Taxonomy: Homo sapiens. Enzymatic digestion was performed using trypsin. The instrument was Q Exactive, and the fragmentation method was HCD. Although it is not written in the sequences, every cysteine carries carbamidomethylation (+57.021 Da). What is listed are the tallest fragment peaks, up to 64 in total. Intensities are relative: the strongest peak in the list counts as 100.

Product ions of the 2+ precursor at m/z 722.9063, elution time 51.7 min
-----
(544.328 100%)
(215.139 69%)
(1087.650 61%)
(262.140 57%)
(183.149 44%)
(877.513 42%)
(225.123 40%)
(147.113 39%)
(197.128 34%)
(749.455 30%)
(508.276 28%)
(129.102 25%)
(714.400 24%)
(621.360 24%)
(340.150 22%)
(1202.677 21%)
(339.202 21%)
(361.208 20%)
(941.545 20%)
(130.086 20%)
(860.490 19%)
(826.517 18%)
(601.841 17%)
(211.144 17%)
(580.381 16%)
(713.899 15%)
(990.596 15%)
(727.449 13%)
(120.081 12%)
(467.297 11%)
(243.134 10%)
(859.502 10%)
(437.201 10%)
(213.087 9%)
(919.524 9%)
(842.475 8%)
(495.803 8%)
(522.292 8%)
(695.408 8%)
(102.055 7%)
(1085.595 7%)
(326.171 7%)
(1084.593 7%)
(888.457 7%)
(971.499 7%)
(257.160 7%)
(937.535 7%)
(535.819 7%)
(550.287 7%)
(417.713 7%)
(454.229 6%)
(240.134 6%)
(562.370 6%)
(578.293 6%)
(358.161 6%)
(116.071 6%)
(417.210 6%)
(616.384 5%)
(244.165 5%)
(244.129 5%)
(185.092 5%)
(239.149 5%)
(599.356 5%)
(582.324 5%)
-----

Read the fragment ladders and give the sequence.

The precursor is at m/z 722.9063, its charge is 2+, and its neutral mass is 1443.798 Da.

In the y series, reading runs from the C-terminus and begins at water plus a proton (19.018):
y1 147.113: +128.095 = K
y2 262.140: +115.027 = D
y3 361.208: +99.068 = V
y4 508.276: +147.068 = F
y5 621.360: +113.084 = L/I
y6 749.455: +128.095 = K
y7 877.513: +128.058 = Q
y8 990.596: +113.083 = L/I
y9 1087.650: +97.054 = P
y10 1202.677: +115.027 = D
Step from the final y ion to the whole peptide (MH+): 242.13 = a gap consistent with E + L/I, or K + N

b series from the N-terminal end, starting value H+ (1.007):
b2 243.134: +242.127 = a gap consistent with E + L/I, or K + N
b3 358.161: +115.027 = D
b 937.535: +579.374 = a stretch of undetermined residues
b 1084.593: +147.058 = F
Going from the last b ion to the whole peptide (MH+ minus water): 342.20 = a stretch of undetermined residues

So far the sequence reads <gap 242.127>DPLQKLFVDK, with masses in place of the unread parts. Each L may be isoleucine.

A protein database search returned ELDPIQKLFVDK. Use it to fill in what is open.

EL weighs 242.127, for the gap of 242.127.
Peptide mass: 1443.797 Da (calculated).

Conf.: 99%
Fragment annotation: 147.113 y1+, 262.140 y2+, 361.208 y3+, 508.276 y4+, 621.360 y5+, 749.455 y6+, 877.513 y7+, 990.596 y8+, 495.803 y8++, 1087.650 y9+, 544.328 y9++, 1202.677 y10+, 601.841 y10++, 243.134 b2+, 358.161 b3+, 937.535 b8+, 1084.593 b9+, 129.102 y1-H2O+, 130.086 y1-NH3+, 244.129 y2-H2O+, 859.502 y7-H2O+, 860.490 y7-NH3+, 535.819 y9-NH3++, 225.123 b2-H2O+, 340.150 b3-H2O+, 437.201 b4-H2O+, 550.287 b5-H2O+, 919.524 b8-H2O+, 102.055 a1+, 215.139 a2+, 713.899 p-H2O++, 183.149 internal PI-CO, 185.092 internal DP-CO, 211.144 internal PI, 213.087 internal DP, 257.160 internal QK, 326.171 internal LDP, 339.202 internal PIQ, 454.229 internal DPIQ, 467.297 internal PIQK, 580.381 internal PIQKL, 727.449 internal PIQKLF, 120.081 immonium F, 714.400 p-H2O++ isotope, 1085.595 b9+ isotope